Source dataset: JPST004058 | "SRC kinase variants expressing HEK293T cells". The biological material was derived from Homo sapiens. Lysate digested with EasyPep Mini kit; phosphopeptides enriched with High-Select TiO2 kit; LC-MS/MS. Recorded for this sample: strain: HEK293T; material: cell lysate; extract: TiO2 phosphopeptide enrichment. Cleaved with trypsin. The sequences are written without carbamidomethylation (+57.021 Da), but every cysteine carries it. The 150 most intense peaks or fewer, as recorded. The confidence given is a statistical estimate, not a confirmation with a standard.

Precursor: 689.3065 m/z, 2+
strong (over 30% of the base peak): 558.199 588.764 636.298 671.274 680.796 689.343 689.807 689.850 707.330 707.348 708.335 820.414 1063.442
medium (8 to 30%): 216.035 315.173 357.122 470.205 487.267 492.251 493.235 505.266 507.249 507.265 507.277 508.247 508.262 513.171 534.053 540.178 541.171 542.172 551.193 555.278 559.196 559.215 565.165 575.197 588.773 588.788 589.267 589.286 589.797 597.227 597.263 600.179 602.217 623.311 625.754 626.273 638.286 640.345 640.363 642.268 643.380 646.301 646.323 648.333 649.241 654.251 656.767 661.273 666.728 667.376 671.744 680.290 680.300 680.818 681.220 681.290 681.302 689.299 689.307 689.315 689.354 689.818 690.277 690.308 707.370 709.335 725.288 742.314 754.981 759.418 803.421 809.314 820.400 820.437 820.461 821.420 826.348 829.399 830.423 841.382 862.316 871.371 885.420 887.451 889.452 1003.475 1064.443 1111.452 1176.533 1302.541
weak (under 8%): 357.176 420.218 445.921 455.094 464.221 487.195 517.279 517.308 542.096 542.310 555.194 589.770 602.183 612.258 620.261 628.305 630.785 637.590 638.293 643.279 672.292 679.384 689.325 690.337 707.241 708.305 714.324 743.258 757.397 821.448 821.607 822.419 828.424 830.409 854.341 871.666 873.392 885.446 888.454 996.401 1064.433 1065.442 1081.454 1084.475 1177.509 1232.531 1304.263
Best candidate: SNLY(ph)IAESTSGR, near certain, 99%
Mods: phosphorylation on Y4
Elemental formula: C54H89N16O24P
Theoretical neutral mass: 1376.5973 Da
Explained intensity: 33%
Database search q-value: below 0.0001
Protein match: Large ribosomal subunit protein uL22m (MRPL22, Q9NWU5)
Position in protein: 132-143
Taxon: Homo sapiens
Peak labels:
y4 420.218
internal LY(ph)I 470.205
y5 507.249
b4-H2O 540.178
b4-NH3 541.171
b4 558.199
y10²⁺ 588.764
y10²⁺ isotope 589.267
y10²⁺ 2nd isotope 589.770
y6 636.298
a5 643.279
b5-NH3 654.251
b5 671.274
prec-H2O²⁺ 680.300
prec-NH3²⁺ 680.796
prec²⁺ 689.307
y7 707.330
a6 714.324
b6-NH3 725.288
b6 742.314
y8 820.414
y8 isotope 821.420
y8 2nd isotope 822.419
b7-NH3 854.341
b7 871.371
y9 1063.442
y9 isotope 1064.443
y9 2nd isotope 1065.442
y10 1176.533